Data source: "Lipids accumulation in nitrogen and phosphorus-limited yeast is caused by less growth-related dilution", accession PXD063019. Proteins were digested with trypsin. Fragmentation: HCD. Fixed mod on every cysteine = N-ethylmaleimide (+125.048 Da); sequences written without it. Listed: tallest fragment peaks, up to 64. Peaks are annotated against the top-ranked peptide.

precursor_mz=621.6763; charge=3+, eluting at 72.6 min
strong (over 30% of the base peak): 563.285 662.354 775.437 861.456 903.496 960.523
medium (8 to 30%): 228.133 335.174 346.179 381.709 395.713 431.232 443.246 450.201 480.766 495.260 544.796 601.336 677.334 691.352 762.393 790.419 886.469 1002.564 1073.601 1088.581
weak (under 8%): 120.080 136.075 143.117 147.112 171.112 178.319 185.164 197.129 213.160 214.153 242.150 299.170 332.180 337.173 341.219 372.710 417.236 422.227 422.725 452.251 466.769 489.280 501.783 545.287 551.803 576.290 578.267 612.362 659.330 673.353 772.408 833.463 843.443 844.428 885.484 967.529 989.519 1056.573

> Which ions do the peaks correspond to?
internal AV-CO = 143.117 | y1 = 147.112 | internal AV = 171.112 | internal LV-CO = 185.164 | b2 = 197.129 | internal LV = 213.160 | internal QL-CO = 214.153 | internal VQ = 228.133 | internal QL = 242.150 | internal AVQ = 299.170 | y3 = 335.174 | internal VQL = 341.219 | b8(2+) = 395.713 | b9-H2O(2+) = 422.227 | b9(2+) = 431.232 | y8-H2O(2+) = 443.246 | y4 = 450.201 | y8(2+) = 452.251 | b10(2+) = 480.766 | y9(2+) = 501.783 | b11(2+) = 544.796 | y5 = 563.285 | b6 = 576.290 | internal PAHGNT = 578.267 | b12(2+) = 601.336 | b7-H2O = 659.330 | y6 = 662.354 | b7 = 677.334 | b8-H2O = 772.408 | y7 = 775.437 | b8 = 790.419 | a9 = 833.463 | b9-H2O = 843.443 | b9-NH3 = 844.428 | b9 = 861.456 | y8-H2O = 885.484 | y8-NH3 = 886.469 | y8 = 903.496 | b10 = 960.523 | y9 = 1002.564 | y10-NH3 = 1056.573 | y10 = 1073.601 | b11 = 1088.581

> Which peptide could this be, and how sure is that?
VPAHGNTLAVQLVIDGMK
Probability: 0.99